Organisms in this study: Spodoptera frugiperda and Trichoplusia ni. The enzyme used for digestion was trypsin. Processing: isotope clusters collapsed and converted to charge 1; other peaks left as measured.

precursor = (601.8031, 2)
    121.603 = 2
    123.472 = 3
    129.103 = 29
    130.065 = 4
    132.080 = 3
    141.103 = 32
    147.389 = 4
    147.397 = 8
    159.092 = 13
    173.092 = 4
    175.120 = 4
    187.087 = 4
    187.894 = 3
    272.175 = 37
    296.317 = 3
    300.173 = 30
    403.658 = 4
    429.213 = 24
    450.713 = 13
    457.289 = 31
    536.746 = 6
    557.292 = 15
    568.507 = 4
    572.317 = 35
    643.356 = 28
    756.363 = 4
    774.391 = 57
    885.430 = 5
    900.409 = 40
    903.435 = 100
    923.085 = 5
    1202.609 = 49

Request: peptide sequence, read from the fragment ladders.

Precursor: m/z 601.8031; charge: 2+; neutral mass: 1201.592 Da.

Here is the y series, read from the C-terminus and starting from water plus a proton (19.018):
y1 175.120: +156.102 = R
y2 272.175: +97.055 = P
y4 457.289: +185.114 = a gap that could be G + K
y5 572.317: +115.028 = maybe D
y6 643.356: +71.039 = A
y7 774.391: +131.035 = M
y8 903.435: +129.044 = E
Step from the final y ion to the whole peptide (MH+): 299.16 = a gap that could be L/I + W

With a proton (1.007) as the starting point, the b ladder from the N-terminus reads:
b2 300.173: +299.166 = a gap that could be L/I + W
b3 429.213: +129.040 = E

What the steps support is [gap 299.166]EMA[gap 115.028][gap 185.114]PR; they leave the rest open.

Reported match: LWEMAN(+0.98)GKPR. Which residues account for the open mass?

The gap of 299.166 is LW, calculated 299.163.
The gap of 115.028 is N(+0.98), calculated 115.027.
The gap of 185.114 is GK, calculated 185.116.
The whole peptide comes to 1201.591 Da, against 1201.592 measured.

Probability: 0.99
Ion assignments: y8+ at 903.435; y7+ at 774.391; precursor+ at 1202.609; y2+ at 272.175; y5+ at 572.317; y4+ at 457.289; b2+ at 300.173; y6+ at 643.356; b3+ at 429.213; Imm-W at 159.092; y9-NH3++ at 536.746; y8-H2O+ at 885.430; y1+ at 175.120